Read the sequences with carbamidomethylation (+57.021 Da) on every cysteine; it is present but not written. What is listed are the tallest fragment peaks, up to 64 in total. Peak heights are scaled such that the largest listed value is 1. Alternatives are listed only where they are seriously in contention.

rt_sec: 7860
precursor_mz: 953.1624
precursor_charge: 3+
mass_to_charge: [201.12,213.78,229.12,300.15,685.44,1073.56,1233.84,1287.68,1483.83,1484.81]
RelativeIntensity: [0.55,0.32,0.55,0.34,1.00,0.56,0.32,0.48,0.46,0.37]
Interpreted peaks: [(201.12, "a2"), (229.12, "b2"), (300.15, "b3"), (685.44, "y6"), (1073.56, "y10"), (1287.68, "y12"), (1483.83, "y14")]
Possible sequences:
1. DLATTVTDTDVIEPVTIDSADGLNILR, 60%

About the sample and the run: The sample derives from Microbacterium sp. The sample: strain: Viu2A. Protein digestion was performed with trypsin. Measured on Q Exactive HF.